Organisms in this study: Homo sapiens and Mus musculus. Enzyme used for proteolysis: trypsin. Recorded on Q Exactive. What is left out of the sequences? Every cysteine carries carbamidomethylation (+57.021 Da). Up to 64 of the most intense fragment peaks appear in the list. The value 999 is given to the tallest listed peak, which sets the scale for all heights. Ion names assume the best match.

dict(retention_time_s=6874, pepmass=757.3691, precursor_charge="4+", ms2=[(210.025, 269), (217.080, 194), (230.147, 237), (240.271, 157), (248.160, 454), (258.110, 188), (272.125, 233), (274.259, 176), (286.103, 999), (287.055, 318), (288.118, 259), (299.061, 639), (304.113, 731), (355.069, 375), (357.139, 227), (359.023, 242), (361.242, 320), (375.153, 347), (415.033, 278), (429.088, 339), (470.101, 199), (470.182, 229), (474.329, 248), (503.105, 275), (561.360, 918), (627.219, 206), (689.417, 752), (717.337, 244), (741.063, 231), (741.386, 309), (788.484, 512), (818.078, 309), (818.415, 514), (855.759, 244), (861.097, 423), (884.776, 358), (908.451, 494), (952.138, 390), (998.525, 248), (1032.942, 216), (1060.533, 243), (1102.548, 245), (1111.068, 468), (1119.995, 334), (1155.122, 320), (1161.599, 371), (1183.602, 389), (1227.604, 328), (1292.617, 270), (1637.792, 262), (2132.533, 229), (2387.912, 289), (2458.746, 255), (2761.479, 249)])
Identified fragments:
y2	248.160
y3	361.242
y4	474.329
y5	561.360
y6	689.417
y7	788.484
y10	1161.599
y11	1292.617
y14	1637.792
y19²⁺	1111.068
y19³⁺	741.063
y22³⁺	818.078
y23³⁺	861.097
y24³⁺	884.776
y25³⁺	908.451
b3	304.113
b4	375.153
b21²⁺	1119.995
y2-H2O	230.147
y19-NH3²⁺	1102.548
b3-H2O	286.103
b4-H2O	357.139
int. SE	217.080
int. EAA	272.125
int. SEA	288.118
y22³⁺ isotope	818.415
Interpretation: SSEAAESGSPETKKPTFMDEEVQSILTK
Probability correct: 99%
Chemical formula: C128H208N32O50S
Calculated monoisotopic mass: 3025.4438 Da
Precursor mass error: +1.2 ppm
Intensity explained: 58%
Bonds covered: 14 of 27
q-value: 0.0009
Source protein: Small ribosomal subunit protein mS22 (MRPS22, P82650)
Organism: Homo sapiens
Measured neutral mass: 3025.447 Da
Termini: one end was not made by the enzyme